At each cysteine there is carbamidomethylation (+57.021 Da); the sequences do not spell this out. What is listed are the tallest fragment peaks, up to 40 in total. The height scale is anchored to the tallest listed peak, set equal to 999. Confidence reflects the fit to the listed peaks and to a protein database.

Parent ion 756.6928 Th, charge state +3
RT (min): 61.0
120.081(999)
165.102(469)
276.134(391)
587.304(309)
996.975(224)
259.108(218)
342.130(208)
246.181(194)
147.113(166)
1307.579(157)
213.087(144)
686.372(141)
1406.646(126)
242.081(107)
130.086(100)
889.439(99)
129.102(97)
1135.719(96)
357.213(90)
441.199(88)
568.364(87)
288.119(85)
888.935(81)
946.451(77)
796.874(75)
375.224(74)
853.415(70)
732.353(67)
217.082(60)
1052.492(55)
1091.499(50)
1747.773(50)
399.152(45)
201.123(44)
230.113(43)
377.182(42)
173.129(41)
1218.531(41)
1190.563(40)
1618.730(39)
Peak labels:
* 120.081 = Imm-F
* 129.102 = y1-H2O+
* 130.086 = y1-NH3+
* 147.113 = y1+
* 213.087 = PD internal
* 217.082 = TD internal
* 230.113 = QT internal
* 246.181 = y2+
* 259.108 = b2-NH3+
* 276.134 = b2+
* 288.119 = TDA internal
* 342.130 = PDE internal
* 357.213 = y3-H2O+
* 375.224 = y3+
* 377.182 = b3+
* 441.199 = VPDE internal
* 587.304 = y5+
* 686.372 = y6+
* 732.353 = y12++
* 796.874 = y13++
* 853.415 = y14++
* 888.935 = y15++
* 889.439 = y15++ isotope
* 946.451 = y16++
* 996.975 = y17++
ID: FQTDALEYLDRDDVPDEVK [near certain, 99%]
Elemental formula: C99H150N24O37 | Monoisotopic mass: 2267.0594 Da | Precursor mass error: -1.2 ppm | Matched intensity: 74% | Cleavages seen: 11 of 18 | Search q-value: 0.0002 | Order taken from the database: F1-Q2, Y8-D13, P15-D16

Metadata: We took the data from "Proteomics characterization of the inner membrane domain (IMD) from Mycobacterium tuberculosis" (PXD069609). This sample is of Mycobacterium tuberculosis TBR27 origin. Sample details: material: inner membrane domain fraction; medium: Middlebrook 7H9 with OADC. Protein cleavage by trypsin. Recorded on Q Exactive.